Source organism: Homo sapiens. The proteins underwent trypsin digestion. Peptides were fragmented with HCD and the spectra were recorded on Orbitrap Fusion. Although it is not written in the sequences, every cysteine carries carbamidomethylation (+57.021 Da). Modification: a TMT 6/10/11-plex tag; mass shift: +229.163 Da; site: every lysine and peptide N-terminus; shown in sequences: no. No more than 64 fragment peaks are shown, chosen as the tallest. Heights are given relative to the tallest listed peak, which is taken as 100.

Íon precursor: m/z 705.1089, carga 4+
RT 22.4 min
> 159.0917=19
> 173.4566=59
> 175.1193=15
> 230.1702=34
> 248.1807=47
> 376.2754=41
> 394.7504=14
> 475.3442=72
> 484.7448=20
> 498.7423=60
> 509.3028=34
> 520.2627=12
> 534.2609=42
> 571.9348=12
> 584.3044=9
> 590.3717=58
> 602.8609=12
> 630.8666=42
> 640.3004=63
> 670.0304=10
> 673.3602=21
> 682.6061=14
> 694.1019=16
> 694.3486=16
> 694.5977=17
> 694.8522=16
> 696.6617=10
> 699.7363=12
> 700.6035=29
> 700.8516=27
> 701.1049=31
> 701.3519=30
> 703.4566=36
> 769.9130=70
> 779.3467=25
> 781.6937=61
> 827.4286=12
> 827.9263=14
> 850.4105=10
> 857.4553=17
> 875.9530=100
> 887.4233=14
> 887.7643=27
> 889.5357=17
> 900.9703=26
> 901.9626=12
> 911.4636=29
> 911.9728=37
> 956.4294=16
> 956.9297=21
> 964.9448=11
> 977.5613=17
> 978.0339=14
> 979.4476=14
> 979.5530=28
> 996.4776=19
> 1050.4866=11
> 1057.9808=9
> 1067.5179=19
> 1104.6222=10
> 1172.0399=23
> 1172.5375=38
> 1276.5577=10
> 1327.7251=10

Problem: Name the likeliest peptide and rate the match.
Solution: RYTCGEAPDYDRSQWLDVK
Conf.: high, 99%

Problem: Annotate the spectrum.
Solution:
ion	m/z
immonium W	159.09
intact tag	230.17
y1+	376.28
y2+	475.34
b6++	498.74
y6++	509.30
b7++	534.26
b12+++	571.93
y12+++	584.30
y3+	590.37
y8++	630.87
b9++	640.30
p-H2O++++	700.60
p-NH3++++	700.85
p-NH3++++ 13C	701.10
p-NH3++++ 13C2	701.35
y4+	703.46
y10++	769.91
b11++	779.35
b17+++	781.69
y11++	827.43
y11++ 13C	827.93
b5-NH3+	850.41
y12++	875.95
y5+	889.54
y13++	911.46
y13++ 13C	911.97
b14-NH3++	956.43
b14-NH3++ 13C	956.93
b14++	964.94
b6-NH3+	979.45
b6+	996.48
b7-NH3+	1050.49
b15++	1057.98
b7+	1067.52
y7+	1104.62
b17++	1172.04
b17++ 13C	1172.54

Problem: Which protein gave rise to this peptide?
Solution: Glutathione S-transferase Mu 3 (GSTM3, P21266), residues 36 to 54.

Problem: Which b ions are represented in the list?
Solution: b6, b7, b9, b11, b12, b14, b15 and b17.

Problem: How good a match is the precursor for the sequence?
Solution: The theoretical m/z is 705.1062, which gives an error of +3.8 ppm.

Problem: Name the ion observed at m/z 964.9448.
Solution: The ion observed at m/z 964.9448 is b14++. It represents the first 14 residues (RYTCGEAPDYDRSQ), charge 2+.